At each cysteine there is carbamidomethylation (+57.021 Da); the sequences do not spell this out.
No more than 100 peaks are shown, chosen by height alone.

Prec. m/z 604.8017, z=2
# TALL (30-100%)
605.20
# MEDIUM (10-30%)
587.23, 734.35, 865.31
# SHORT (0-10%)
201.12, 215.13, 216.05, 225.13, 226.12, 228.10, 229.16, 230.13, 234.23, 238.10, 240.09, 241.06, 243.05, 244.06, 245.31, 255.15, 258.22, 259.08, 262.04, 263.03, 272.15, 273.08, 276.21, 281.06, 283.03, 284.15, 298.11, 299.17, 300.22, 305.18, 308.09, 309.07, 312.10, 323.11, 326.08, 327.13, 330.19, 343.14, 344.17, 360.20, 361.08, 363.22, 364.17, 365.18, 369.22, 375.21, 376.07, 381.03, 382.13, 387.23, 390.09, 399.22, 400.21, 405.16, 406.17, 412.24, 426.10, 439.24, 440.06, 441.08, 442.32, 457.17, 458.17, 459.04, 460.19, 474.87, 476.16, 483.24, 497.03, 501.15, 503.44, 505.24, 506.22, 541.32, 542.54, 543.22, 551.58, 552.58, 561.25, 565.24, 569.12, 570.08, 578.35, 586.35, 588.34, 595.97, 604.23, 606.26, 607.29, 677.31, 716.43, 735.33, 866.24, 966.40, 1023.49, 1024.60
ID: ANGTMGATVTASK, 0.99
Mods: none | Calculated mass: 1207.5867 Da | Bond coverage: 9 of 12 | Source protein: Carbamoyl phosphate synthase arginine-specific small chain (carA, P36838) | Neutral mass: 1207.589 Da
Interpreted peaks: 215.13 -> a3 | 225.13 -> b3-H2O | 234.23 -> y2 | 243.05 -> b3 | 305.18 -> y3 | 326.08 -> b4-H2O | 344.17 -> b4 | 406.17 -> y4 | 457.17 -> b5-H2O | 458.17 -> b5-NH3 | 505.24 -> y5 | 595.97 -> p-H2O²⁺ | 677.31 -> y7 | 716.43 -> y8-H2O | 734.35 -> y8 | 735.33 -> y8+i | 865.31 -> y9 | 866.24 -> y9+i | 966.40 -> y10 | 1023.49 -> y11 | 1024.60 -> y11+i

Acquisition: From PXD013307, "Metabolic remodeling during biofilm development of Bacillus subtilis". Source species: Bacillus subtilis subsp. subtilis NCIB 3610 = ATCC 6051 = DSM 10. Experimental condition: strain: NCIB 3610; material: pellicle biofilm cells; time: 28 h. Proteins were proteolysed with trypsin. Fragmentation type: HCD. Expect fragment mass errors of up to 0.5 m/z.